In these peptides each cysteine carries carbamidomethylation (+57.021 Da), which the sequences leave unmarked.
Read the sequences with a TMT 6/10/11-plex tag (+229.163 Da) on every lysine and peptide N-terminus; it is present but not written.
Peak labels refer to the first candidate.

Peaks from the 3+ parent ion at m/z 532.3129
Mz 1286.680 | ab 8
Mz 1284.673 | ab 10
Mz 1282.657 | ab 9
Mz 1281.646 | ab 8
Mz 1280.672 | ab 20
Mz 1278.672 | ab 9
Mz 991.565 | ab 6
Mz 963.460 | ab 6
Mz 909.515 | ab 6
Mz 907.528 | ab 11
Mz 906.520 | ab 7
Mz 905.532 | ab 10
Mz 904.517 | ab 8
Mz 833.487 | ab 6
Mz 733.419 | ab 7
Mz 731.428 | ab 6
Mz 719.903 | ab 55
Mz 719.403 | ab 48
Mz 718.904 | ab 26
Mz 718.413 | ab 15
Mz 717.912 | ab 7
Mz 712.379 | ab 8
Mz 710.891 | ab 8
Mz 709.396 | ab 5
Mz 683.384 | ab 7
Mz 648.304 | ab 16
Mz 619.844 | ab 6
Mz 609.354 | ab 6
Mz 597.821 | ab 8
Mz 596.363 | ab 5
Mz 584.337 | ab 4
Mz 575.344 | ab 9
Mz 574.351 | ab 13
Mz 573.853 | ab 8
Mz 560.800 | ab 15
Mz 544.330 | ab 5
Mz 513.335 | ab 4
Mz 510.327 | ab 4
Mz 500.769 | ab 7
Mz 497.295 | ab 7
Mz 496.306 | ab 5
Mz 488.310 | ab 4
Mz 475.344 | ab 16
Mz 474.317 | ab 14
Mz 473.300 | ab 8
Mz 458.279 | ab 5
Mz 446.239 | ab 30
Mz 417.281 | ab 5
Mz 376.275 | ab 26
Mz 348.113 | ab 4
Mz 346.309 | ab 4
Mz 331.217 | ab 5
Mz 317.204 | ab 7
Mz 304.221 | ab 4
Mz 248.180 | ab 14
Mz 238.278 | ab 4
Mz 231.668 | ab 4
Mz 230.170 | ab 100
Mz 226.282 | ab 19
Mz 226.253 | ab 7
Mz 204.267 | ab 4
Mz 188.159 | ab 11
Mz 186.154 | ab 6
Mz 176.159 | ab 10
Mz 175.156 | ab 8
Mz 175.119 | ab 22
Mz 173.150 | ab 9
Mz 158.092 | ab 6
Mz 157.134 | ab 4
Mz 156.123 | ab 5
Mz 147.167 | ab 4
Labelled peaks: 230.170 = tag ion | 446.239 = b2 | 376.275 = y1 | 648.304 = b4 | 475.344 = y2 | 560.800 = b6(2+) | 474.317 = y4(2+) | 575.344 = y6(2+) | 317.204 = b1
First choice: SESDKDVK 0.95
Calculated mass: 1593.9182 Da
Share of listed intensity explained: 29%
Taxon: Homo sapiens
Residues the ladder does not order: S3-D4, K5-D6

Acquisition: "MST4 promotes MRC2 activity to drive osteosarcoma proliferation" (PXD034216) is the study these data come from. The sample was taken from Homo sapiens. Sample conditions: strain: SaOS-2; material: osteosarcoma cells; tmt mix: MST4 overexpression and empty vector control, three replicates each. The peptides result from digestion with trypsin. Acquisition: HCD on Orbitrap Fusion.